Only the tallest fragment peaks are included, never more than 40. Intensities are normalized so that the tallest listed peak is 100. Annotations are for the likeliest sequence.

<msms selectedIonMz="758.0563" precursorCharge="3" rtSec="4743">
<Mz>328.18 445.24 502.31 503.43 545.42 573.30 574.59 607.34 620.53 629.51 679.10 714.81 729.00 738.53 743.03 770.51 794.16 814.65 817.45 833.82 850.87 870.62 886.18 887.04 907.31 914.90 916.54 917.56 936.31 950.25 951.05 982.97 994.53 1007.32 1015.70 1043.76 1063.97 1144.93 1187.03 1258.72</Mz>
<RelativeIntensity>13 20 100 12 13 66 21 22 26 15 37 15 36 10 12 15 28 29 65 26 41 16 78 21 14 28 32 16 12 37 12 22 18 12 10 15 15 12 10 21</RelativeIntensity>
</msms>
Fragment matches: [(445.24, "y4"), (502.31, "y5"), (573.30, "y6"), (916.54, "y9"), (1015.70, "y10"), (833.82, "y16(2+)"), (607.34, "b5"), (817.45, "b7"), (629.51, "b11(2+)"), (679.10, "b12(2+)"), (794.16, "b14(2+)"), (850.87, "b15(2+)"), (886.18, "b16(2+)"), (914.90, "b17(2+)"), (950.25, "b18(2+)"), (1007.32, "b19(2+)"), (1063.97, "b20(2+)"), (620.53, "b11-H2O(2+)"), (503.43, "y5 isotope"), (917.56, "y9 isotope")]
Proposed peptide: FLEGC[Carbamidomethyl]PLPETLVDDIAGANLK
Probability: 0.99
Next best: none
Mods: carbamidomethylation on C5
Chemical formula: C101H162N24O33S
Precursor mass error: +0.6 ppm
Matched intensity: 67%
Protein: Uncharacterized protein (Tb05.28F8.800, Q57W22)
Species: Trypanosoma brucei
Residues whose order the peaks leave open: F1-C5, P6-L7, P8-L11

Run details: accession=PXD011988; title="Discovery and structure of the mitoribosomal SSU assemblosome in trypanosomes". The sample comes from Trypanosoma brucei brucei TREU927. The sample: strain: TREU927; material: affinity-purified mitoribosomal small subunit assembly intermediate. Enzymatic digestion was performed using trypsin. The peptides were measured on LTQ Orbitrap Elite. The fragment scans are low resolution (about ±0.5 m/z).